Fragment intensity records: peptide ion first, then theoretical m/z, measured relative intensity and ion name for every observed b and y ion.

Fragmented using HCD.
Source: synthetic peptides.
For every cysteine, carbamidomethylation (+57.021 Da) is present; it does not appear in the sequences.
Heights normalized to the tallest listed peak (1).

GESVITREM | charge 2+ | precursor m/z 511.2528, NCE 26
150.06 (0.040) <y1>
187.07 (0.250) <b2>
274.10 (0.160) <b3>
279.10 (0.010) <y2>
325.17 (0.050) <y5^2>
373.17 (0.090) <b4>
374.70 (0.010) <y6^2>
418.22 (0.030) <y7^2>
435.20 (0.090) <y3>
486.26 (0.030) <b5>
536.25 (0.500) <y4>
649.33 (1.000) <y5>
743.40 (0.060) <b7>
748.40 (0.190) <y6>
835.43 (0.450) <y7>
872.45 (0.070) <b8>

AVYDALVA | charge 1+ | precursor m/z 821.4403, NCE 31
171.11 (0.070) <b2>
189.12 (0.020) <y2>
334.18 (0.050) <b3>
449.20 (0.210) <b4>
520.24 (0.670) <b5>
633.32 (1.000) <b6>
732.39 (0.270) <b7>

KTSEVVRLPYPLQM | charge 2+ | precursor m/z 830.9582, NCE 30
150.06 (0.070) <y1>
230.15 (0.160) <b2>
278.12 (0.590) <y2>
446.22 (0.080) <b4>
457.28 (0.060) <b8^2>
488.25 (0.800) <y4>
505.80 (0.080) <b9^2>
545.29 (0.110) <b5>
587.33 (0.280) <b10^2>
635.86 (0.460) <b11^2>
644.36 (0.150) <b6>
651.32 (0.110) <y5>
692.40 (0.510) <b12^2>
748.37 (0.310) <y6>
756.43 (0.690) <b13^2>
800.46 (0.260) <b7>
861.45 (0.100) <y7>
913.55 (0.310) <b8>
1010.60 (0.080) <b9>
1017.55 (0.240) <y8>
1116.62 (0.290) <y9>
1173.66 (1.000) <b10>
1215.69 (0.130) <y10>
1344.73 (0.080) <y11>
1383.80 (0.260) <b12>
1431.77 (0.290) <y12>
1532.81 (0.180) <y13>

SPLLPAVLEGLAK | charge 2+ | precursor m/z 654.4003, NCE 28
147.11 (0.030) <y1>
185.09 (0.080) <b2>
298.18 (0.510) <b3>
388.26 (0.040) <y4>
411.26 (0.230) <b4>
449.27 (0.090) <y9^2>
505.82 (0.020) <y10^2>
508.31 (0.010) <b5>
517.30 (0.020) <y5>
610.88 (0.020) <y12^2>
630.38 (0.030) <y6>
729.45 (0.030) <y7>
800.49 (0.030) <y8>
897.54 (1.000) <y9>
1010.62 (0.100) <y10>
1123.71 (0.050) <y11>

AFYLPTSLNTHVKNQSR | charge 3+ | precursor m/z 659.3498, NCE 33
175.12 (0.141) <y1>
219.11 (0.344) <b2>
382.18 (0.297) <b3>
390.21 (0.031) <y3>
485.26 (0.047) <y8^2>
495.26 (0.031) <b4>
504.25 (0.094) <y4>
542.29 (0.047) <y9^2>
598.83 (0.047) <y10^2>
632.35 (0.188) <y5>
642.34 (0.188) <y11^2>
692.87 (0.141) <y12^2>
693.36 (0.109) <b6>
731.42 (0.125) <y6>
741.39 (1.000) <y13^2>
780.39 (0.078) <b7>
797.94 (0.125) <y14^2>
868.47 (0.172) <y7>
879.47 (0.031) <y15^2>
893.48 (0.031) <b8>
969.52 (0.078) <y8>
1083.57 (0.094) <y9>
1196.65 (0.031) <y10>
1283.68 (0.031) <y11>
1384.73 (0.016) <y12>
1481.78 (0.016) <y13>

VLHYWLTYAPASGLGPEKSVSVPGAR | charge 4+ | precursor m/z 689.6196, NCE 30
175.12 (0.020) <y1>
200.62 (0.030) <y4^2>
303.18 (0.010) <y3>
350.22 (0.050) <b3>
400.23 (0.240) <y4>
450.77 (0.010) <y9^2>
457.25 (0.020) <b7^2>
499.30 (0.030) <y5>
513.28 (0.060) <b4>
536.96 (0.210) <y17^3>
538.78 (0.040) <b8^2>
560.64 (0.020) <y18^3>
563.81 (0.040) <y11^2>
574.30 (0.030) <b9^2>
586.33 (0.180) <y6>
592.33 (0.120) <y12^2>
648.87 (0.040) <y13^2>
677.38 (0.110) <y14^2>
685.40 (0.040) <y7>
699.36 (0.070) <b5>
720.89 (0.250) <y15^2>
756.41 (0.150) <y16^2>
772.43 (0.100) <y8>
804.94 (1.000) <y17^2>
812.45 (0.080) <b6>
837.44 (0.020) <b24^3>
840.46 (0.110) <y18^2>
900.53 (0.030) <y9>
913.49 (0.110) <b7>
921.99 (0.050) <y19^2>
1076.56 (0.060) <b8>
1126.62 (0.040) <y11>
1147.59 (0.090) <b9>
1183.64 (0.050) <y12>

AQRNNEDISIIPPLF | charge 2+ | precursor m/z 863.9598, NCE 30
166.09 (0.020) <y1>
279.17 (0.030) <y2>
376.22 (0.100) <y3>
473.28 (1.000) <y4>
514.74 (0.020) <b9^2>
586.36 (0.020) <y5>
828.36 (0.070) <b7>
941.44 (0.020) <b8>
1028.48 (0.030) <b9>
1141.56 (0.130) <b10>
1254.64 (0.530) <b11>

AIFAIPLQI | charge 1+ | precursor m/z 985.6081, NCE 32
185.13 (0.180) <b2>
260.16 (0.330) <y2>
332.20 (1.000) <b3>
373.24 (0.060) <y3>
403.23 (0.710) <b4>
470.30 (0.470) <y4>
516.32 (0.020) <b5>
583.38 (0.050) <y5>
613.37 (0.140) <b6>

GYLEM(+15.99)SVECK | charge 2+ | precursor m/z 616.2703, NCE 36
147.11 (0.320) <y1>
221.09 (0.630) <b2>
307.14 (1.000) <y2>
334.18 (0.100) <b3>
436.19 (0.400) <y3>
535.25 (0.220) <y4>
622.29 (0.480) <y5>
769.32 (0.410) <y6>
898.36 (0.390) <y7>
1011.45 (0.100) <y8>

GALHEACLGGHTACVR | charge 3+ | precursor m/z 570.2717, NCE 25
175.12 (0.049) <y1>
242.15 (0.049) <b3>
372.18 (0.164) <y6^2>
379.21 (0.262) <b4>
400.70 (0.131) <y7^2>
426.71 (0.033) <b8^2>
429.21 (0.148) <y8^2>
434.22 (0.049) <y3>
485.75 (0.115) <y9^2>
505.26 (0.246) <y4>
508.25 (0.180) <b5>
552.26 (0.541) <b11^2>
565.76 (0.148) <y10^2>
579.29 (0.033) <b6>
601.28 (0.459) <y11^2>
602.78 (0.148) <b12^2>
606.30 (0.443) <y5>
665.80 (1.000) <y12^2>
718.31 (0.082) <b14^2>
734.33 (0.967) <y13^2>
739.32 (0.049) <b7>
790.87 (0.115) <y14^2>
852.40 (0.033) <b8>
857.40 (0.131) <y8>
966.45 (0.148) <b10>